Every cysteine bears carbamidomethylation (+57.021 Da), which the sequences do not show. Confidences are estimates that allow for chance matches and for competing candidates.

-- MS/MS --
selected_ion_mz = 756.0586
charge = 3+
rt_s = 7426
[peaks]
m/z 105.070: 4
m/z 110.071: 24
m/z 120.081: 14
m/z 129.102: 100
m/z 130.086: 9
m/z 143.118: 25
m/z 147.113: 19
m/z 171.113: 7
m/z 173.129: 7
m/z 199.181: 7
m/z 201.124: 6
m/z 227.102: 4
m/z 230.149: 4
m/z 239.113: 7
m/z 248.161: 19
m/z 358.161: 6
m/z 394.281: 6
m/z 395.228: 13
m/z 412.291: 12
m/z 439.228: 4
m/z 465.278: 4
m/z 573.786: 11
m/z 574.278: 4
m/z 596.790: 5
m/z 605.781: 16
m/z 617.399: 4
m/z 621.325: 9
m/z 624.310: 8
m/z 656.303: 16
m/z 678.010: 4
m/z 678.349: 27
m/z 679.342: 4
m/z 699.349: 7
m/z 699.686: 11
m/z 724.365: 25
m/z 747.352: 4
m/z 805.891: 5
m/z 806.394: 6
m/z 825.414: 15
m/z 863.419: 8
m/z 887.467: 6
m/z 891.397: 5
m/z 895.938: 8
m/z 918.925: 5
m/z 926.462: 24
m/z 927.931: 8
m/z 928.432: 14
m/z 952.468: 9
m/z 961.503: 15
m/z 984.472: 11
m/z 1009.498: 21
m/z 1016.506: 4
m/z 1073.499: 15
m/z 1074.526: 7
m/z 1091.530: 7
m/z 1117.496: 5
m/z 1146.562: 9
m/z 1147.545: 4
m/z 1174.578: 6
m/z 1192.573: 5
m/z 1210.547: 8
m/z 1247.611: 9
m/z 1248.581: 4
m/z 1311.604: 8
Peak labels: {"imm H": 110.071, "imm F": 120.081, "y1-H2O": 129.102, "y1-NH3": 130.086, "a2": 143.118, "y1": 147.113, "b2": 171.113, "int(SI-CO)": 173.129, "int(SI)": 201.124, "int(PE)": 227.102, "y2-H2O": 230.149, "int(TH)": 239.113, "y2": 248.161, "int(LED)": 358.161, "b4-H2O": 394.281, "y3": 395.228, "b4": 412.291, "int(SITH)": 439.228, "y10-CH4SO 2+": 573.786, "y10 2+": 605.781, "y5": 621.325, "y11-CH4SO 2+": 624.310, "y11 2+": 656.303, "y6": 678.349, "y18 3+": 699.349, "y18 3+ M+1": 699.686, "y13-H2O 2+": 747.352, "y14 2+": 805.891, "y14 2+ M+1": 806.394, "y7": 825.414, "y15 2+": 863.419, "y16-CH4SO 2+": 895.938, "y16-H2O 2+": 918.925, "y8": 926.462, "y16 2+": 927.931, "y16 2+ M+1": 928.432, "y17 2+": 984.472, "y9-CH4SO": 1009.498, "y9": 1073.499, "y10-CH4SO": 1146.562, "y10": 1210.547, "y11-CH4SO": 1247.611, "y11": 1311.604}
Peptide candidates:
1) GIKLEDVSITHM(ox)TFGPEFTK [90%]
Mods: oxidation on M12
Share of listed intensity explained: 81%
Backbone bonds with an ion: 15 of 19
Observed mass: 2265.154 Da
Order taken from the database: G1-I2, V7-I9, P16-E17

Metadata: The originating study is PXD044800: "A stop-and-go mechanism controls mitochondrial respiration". The sample derives from Saccharomyces cerevisiae. Experimental condition: material: mitochondria. The digesting enzyme was trypsin. The experiment used Orbitrap Exploris 480 as its mass spectrometer.